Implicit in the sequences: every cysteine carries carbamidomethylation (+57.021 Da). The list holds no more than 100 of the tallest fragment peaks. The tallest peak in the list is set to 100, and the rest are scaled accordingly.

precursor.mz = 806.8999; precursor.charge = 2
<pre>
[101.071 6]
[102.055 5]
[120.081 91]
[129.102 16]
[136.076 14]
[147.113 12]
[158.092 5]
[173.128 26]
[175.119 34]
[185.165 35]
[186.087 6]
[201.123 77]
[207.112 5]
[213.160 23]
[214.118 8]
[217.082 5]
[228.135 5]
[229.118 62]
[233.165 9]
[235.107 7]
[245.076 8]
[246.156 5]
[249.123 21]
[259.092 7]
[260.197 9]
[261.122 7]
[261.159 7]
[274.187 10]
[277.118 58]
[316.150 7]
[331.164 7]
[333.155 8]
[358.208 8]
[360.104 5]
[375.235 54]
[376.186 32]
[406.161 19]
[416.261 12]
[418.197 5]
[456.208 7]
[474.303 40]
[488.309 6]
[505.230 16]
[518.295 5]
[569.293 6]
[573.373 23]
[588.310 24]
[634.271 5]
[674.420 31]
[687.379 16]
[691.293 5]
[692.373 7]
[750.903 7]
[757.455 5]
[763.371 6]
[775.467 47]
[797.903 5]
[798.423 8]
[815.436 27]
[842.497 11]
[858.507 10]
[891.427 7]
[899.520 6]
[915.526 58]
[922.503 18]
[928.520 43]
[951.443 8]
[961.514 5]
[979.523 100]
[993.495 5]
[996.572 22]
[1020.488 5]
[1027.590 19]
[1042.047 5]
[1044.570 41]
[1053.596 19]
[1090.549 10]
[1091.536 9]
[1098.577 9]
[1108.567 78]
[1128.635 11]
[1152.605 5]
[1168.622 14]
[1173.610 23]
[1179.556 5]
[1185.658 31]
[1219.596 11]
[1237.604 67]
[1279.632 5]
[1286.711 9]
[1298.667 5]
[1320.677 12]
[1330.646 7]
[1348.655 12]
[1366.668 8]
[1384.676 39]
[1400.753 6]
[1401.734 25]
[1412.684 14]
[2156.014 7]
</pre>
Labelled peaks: 175.119: y1 +R, 274.187: y2 +V, 375.235: y3 +T, 474.303: y4 +V, 573.373: y5 +V, 674.420: y6 +T, 775.467: y7 +T, 922.503: y8 +M[+15.9949], 979.523: y9 +G, 1108.567: y10 +E, 1237.604: y11 +E, 1384.676: y12 +F, 229.118: b2 +DI, 376.186: b3 +F, 505.230: b4 +E, 634.271: b5 +E, 691.293: b6 +G, 158.092: y1-NH3, 358.208: y3-NH3, 757.455: y7-H2O, 858.507: y8-CH4SO, 915.526: y9-CH4SO, 961.514: y9-H2O, 1044.570: y10-CH4SO, 1090.549: y10-H2O, 1091.536: y10-NH3, 1173.610: y11-CH4SO, 1219.596: y11-H2O, 1320.677: y12-CH4SO, 1366.668: y12-H2O, 201.123: a2, 233.165: internal IF-CO, 249.123: internal FE-CO, 259.092: internal EE, 261.159: internal IF, 277.118: internal FE, 406.161: internal FEE, 102.055: Imm-E, 120.081: Imm-F
Peptide call: DIFEEGM[+15.9949]TTVVTVR - 99%
Modified residues: oxidation on M7
Molecular formula: C69H113N17O25S
Mass error: +2.4 ppm
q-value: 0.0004
Order not shown by the fragments: D1-I2

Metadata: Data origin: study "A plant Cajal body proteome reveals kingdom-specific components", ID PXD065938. Sample from Nicotiana benthamiana. Conditions of this sample: material: leaf nuclear fractions and isolated Cajal bodies; extract: fluorescence-activated sorted nuclei and particles, crosslink reversed; method: label-free, Orbitrap Exploris 480, top20 HCD; pooled peak list. Digestion was done with trypsin. Multiply charged fragments may be listed at their singly charged m/z, since the data were charge-deconvoluted.